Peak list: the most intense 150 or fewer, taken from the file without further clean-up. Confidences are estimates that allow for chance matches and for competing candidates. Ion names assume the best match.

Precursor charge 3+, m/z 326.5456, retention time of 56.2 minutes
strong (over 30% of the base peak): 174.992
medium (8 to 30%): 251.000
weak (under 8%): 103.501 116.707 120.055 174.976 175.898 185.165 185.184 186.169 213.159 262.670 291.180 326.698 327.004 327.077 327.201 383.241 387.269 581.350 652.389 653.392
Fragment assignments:
a2 185.165
a2 iso1 186.169
b2 213.159
y4^2 262.670
y5^2 291.180
y7^2 383.241
y3 387.269
y5 581.350
y6 652.389
y6 iso1 653.392
Peptide call: LVIAGHVLR (99%)
Calculated mass: 976.6182 Da
Bond coverage: 5 of 8
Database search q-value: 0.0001
Protein match: Short-chain specific acyl-CoA dehydrogenase, mitochondrial (Acads, G3HI59)

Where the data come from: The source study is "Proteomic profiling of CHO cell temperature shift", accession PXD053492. Origin (species): Cricetulus griseus. Recorded for this sample: strain: CHO-K1 (monoclonal antibody producing); material: cells; medium: SFM-II; treatment: temperature shift to 31 °C. The enzyme used for digestion was trypsin. Precursors were fragmented using HCD; instrument: Orbitrap Eclipse.